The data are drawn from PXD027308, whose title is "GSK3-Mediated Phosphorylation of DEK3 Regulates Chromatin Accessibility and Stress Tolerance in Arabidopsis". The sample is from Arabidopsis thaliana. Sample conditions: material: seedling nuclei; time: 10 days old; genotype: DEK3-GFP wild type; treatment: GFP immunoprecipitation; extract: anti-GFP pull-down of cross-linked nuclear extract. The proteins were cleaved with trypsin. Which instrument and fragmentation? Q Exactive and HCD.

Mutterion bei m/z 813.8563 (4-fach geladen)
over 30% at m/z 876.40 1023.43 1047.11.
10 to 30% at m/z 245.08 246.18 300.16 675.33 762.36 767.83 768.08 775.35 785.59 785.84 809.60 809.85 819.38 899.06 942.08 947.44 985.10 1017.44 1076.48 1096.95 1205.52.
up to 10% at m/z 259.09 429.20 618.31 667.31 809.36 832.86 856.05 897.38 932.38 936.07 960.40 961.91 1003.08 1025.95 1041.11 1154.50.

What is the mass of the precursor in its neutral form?
Applying (m/z − 1.00728) × 4 yields 3251.396 Da.

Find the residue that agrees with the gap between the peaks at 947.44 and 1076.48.
The observed gap, 129.04, agrees with the residue mass of glutamate (E), 129.04.

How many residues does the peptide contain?
The peptide is 30 residues long.

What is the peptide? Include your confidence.
LADEEEEEEKKEEDSEKEEAGGSGGGEEVK
Match confidence: firm
Could also be: none

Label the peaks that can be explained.
internal DE at 245.08, y2 at 246.18, internal EE at 259.09, b3 at 300.16, b4 at 429.20, y6 at 618.31, y14++ at 667.31, y7 at 675.33, y8 at 762.36, y28++++ at 767.83, y28++++ isotope at 768.08, y16++ at 775.35, y29++++ at 785.59, b13-H2O++ at 785.84, parent-H2O++++ at 809.36, parent-NH3++++ at 809.60, parent-NH3++++ isotope at 809.85, y9 at 819.38, y17++ at 832.86, y24+++ at 856.05, y10 at 876.40, y18++ at 897.38, y25+++ at 899.06, y26+++ at 942.08, y11 at 947.44, b16++ at 960.40, y19++ at 961.91, y27+++ at 985.10, b28+++ at 1003.08, y20-NH3++ at 1017.44, y28+++ at 1023.43, y20++ at 1025.95, y29+++ at 1047.11, y12 at 1076.48, y13 at 1205.52